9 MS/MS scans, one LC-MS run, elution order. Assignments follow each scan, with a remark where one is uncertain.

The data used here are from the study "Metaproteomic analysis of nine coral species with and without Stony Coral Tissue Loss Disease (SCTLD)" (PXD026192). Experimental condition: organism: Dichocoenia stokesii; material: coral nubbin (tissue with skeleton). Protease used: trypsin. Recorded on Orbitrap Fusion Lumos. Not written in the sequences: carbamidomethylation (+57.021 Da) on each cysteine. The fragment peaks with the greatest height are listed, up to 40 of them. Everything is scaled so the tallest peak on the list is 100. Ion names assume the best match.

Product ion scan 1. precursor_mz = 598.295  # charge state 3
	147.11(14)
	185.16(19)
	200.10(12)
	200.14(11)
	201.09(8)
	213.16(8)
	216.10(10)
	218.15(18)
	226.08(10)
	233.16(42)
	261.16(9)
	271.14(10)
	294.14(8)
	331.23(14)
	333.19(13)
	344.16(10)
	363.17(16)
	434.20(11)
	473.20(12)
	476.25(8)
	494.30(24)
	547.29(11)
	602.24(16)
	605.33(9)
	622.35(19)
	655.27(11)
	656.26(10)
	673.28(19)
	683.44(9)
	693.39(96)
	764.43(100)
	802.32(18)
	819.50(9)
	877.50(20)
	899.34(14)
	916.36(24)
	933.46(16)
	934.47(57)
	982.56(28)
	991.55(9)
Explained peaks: no assignments
Candidate: no confident match

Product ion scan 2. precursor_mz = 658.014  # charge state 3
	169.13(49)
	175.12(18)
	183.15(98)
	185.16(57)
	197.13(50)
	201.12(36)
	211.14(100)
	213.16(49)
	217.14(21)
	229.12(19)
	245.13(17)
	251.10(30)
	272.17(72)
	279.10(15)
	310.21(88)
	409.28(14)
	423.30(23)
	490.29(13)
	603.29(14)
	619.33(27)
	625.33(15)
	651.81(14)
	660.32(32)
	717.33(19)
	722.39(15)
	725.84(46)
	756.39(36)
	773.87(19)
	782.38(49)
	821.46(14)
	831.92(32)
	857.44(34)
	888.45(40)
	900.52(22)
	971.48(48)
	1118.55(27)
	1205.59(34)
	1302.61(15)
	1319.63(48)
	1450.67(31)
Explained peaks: no assignments
Candidate: unassigned

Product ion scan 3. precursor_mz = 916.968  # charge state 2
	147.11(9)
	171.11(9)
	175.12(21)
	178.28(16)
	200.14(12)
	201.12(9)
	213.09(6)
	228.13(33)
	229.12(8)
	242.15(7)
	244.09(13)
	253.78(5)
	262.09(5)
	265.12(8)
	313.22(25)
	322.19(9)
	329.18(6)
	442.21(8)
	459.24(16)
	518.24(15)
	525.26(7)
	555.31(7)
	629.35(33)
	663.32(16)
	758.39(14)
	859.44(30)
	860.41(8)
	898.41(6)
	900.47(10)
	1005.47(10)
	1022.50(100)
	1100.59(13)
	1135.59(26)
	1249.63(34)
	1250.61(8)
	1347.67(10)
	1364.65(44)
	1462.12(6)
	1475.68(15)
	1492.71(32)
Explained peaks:
| m/z | ion |
|---|---|
| 171.11 | b2 |
| 175.12 | y1 |
| 200.14 | a3 |
| 228.13 | b3 |
| 242.15 | int IQ |
| 244.09 | int QN(deam) |
| 265.12 | int YT |
| 322.19 | y2 |
| 442.21 | y3-NH3 |
| 459.24 | y3 |
| 629.35 | y5 |
| 758.39 | y6 |
| 859.44 | y7 |
| 1005.47 | y8-NH3 |
| 1022.50 | y8 |
| 1135.59 | y9 |
| 1249.63 | y10 |
| 1364.65 | y11 |
| 1475.68 | y12-NH3 |
| 1492.71 | y12 |
Candidate: IGGIQN(deam)NIYTEGLHFR, 65%; or IGGIQNN(deam)IYTEGLHFR, 30%
These differ only in where the modification sits.

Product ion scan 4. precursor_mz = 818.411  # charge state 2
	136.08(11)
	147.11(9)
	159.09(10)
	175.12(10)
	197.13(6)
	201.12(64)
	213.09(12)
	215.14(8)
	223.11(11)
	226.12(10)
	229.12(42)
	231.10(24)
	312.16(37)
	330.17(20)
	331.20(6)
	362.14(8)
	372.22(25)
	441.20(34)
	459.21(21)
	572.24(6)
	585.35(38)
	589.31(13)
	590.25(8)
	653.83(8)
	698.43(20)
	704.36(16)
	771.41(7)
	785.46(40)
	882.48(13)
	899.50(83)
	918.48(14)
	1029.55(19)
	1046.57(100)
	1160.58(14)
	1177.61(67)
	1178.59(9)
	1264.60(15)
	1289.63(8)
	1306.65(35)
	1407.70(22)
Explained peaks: no assignments
Candidate: no reliable match

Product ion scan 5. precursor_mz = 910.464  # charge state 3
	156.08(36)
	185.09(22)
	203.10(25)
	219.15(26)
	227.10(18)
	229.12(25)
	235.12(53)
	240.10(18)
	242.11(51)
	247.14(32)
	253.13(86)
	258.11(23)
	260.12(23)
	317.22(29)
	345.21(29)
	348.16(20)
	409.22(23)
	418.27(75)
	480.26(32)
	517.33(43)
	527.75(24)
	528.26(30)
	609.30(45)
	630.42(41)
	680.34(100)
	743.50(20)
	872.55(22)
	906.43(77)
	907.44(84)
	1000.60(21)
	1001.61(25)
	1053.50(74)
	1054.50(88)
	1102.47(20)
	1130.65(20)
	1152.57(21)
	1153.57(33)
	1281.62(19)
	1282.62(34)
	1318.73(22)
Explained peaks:
| m/z | ion |
|---|---|
| 219.15 | int FV-CO |
| 227.10 | int PE |
| 229.12 | int VE |
| 240.10 | int EQ-H2O |
| 247.14 | int FV |
| 258.11 | int EQ |
| 317.22 | y3 |
| 409.22 | b4 |
| 418.27 | y4 |
| 480.26 | b5 |
| 517.33 | y5 |
| 609.30 | b6 |
| 630.42 | y6 |
| 680.34 | b7 |
| 743.50 | y7 |
| 872.55 | y8 |
| 906.43 | b9 |
| 907.44 | b9 isotope |
| 1000.60 | y9 |
| 1001.61 | y9 isotope |
| 1053.50 | b10 |
| 1054.50 | b10 isotope |
| 1152.57 | b11 |
| 1281.62 | b12 |
Candidate: AAIH(ox)AEAPEFVEMSTEQEILVTGIK, 70%; or something unlisted, 30%

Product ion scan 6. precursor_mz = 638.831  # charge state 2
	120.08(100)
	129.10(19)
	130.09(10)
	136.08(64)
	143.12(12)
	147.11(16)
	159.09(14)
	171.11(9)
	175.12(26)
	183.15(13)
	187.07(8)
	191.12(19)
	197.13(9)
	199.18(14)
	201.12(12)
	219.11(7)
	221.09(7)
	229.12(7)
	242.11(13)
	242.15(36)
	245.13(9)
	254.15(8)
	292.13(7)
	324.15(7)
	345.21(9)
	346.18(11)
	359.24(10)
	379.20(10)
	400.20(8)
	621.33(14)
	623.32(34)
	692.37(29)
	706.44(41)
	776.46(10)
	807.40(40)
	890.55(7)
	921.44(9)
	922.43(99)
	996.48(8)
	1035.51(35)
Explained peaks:
| m/z | ion |
|---|---|
| 120.08 | imm F |
| 143.12 | int GL-CO |
| 171.11 | int GL |
| 175.12 | y1 |
| 187.07 | int DA |
| 191.12 | int AF-CO |
| 201.12 | int ID-CO |
| 219.11 | int AF |
| 229.12 | int ID |
| 242.15 | b3 |
| 359.24 | y3 |
| 692.37 | y6 |
| 807.40 | y7 |
| 922.43 | y8 |
| 1035.51 | y9 |
Candidate: AGLIDDAFN(deam)LAR, 98%
Bond coverage: 6 of 11; Order not fixed by the main ion series: A1-L3, A7-N9, L10-A11

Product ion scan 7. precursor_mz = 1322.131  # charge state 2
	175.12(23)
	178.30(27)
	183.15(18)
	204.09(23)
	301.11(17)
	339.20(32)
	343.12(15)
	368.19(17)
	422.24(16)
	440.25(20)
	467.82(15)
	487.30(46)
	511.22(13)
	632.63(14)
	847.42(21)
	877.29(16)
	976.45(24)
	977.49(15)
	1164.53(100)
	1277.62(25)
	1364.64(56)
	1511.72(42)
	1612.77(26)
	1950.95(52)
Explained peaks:
| m/z | ion |
|---|---|
| 175.12 | y1 |
| 301.11 | b3 |
| 339.20 | int PIQ |
| 487.30 | y5 |
| 511.22 | b5-H2O |
| 847.42 | y9 |
| 976.45 | y10 |
| 1164.53 | y12 |
| 1277.62 | y13 |
| 1364.64 | y14 |
| 1511.72 | y15 |
| 1612.77 | y16 |
| 1950.95 | y19 |
Candidate: ENGIDYPIQTFSIGMEGSTDVAAAR via the M+1 peak, 90%
Bond coverage: 11 of 24; Order not fixed by the main ion series: E1-G3, I4-Y6, P7-Q9, G14-M15, G17-D20, V21-A24

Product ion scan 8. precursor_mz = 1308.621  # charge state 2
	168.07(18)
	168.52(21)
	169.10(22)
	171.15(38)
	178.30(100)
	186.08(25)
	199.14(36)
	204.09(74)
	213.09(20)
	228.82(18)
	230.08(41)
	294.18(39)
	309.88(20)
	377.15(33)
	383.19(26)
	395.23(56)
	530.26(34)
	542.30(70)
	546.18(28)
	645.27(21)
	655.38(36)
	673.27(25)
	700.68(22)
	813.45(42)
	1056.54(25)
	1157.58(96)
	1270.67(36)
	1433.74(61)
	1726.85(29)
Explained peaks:
| m/z | ion |
|---|---|
| 171.15 | a2 |
| 199.14 | b2 |
| 230.08 | int DN |
| 294.18 | y2 |
| 377.15 | int DNF |
| 395.23 | y3 |
| 542.30 | y4 |
| 655.38 | y5 |
| 813.45 | y7 |
| 1056.54 | y9 |
| 1157.58 | y10 |
| 1270.67 | y11 |
| 1433.74 | y12 |
Candidate: VVDNFDAEYEYITNEGTLFTFK via the M+1 peak, 90%
Bond coverage: 10 of 21; Order not fixed by the main ion series: D3-E10, N14-E15, G16-T17, F21-K22

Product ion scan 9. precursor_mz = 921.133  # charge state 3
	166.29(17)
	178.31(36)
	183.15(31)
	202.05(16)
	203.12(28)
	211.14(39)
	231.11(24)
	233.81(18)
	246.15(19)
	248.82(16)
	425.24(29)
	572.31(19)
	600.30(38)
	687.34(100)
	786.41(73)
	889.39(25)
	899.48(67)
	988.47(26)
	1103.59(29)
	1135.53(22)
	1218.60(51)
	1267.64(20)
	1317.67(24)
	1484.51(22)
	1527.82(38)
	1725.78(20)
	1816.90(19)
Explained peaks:
| m/z | ion |
|---|---|
| 183.15 | int PL-CO |
| 203.12 | a2 |
| 211.14 | int PL |
| 231.11 | b2 |
| 246.15 | y2 |
| 425.24 | int PLVD |
| 600.30 | y5 |
| 687.34 | y6 |
| 786.41 | y7 |
| 889.39 | b8 |
| 899.48 | y8 |
| 988.47 | b9 |
| 1103.59 | y10 |
| 1135.53 | b10 |
| 1218.60 | y11 |
| 1317.67 | y12 |
| 1527.82 | y14 |
Candidate: MVVSDIEDVFVPLVDGFLVSPQEAR, 90%
Bond coverage: 13 of 24; Order not fixed by the main ion series: M1-V2, V3-D8, P12-L13, G16-F17, P21-E23, A24-R25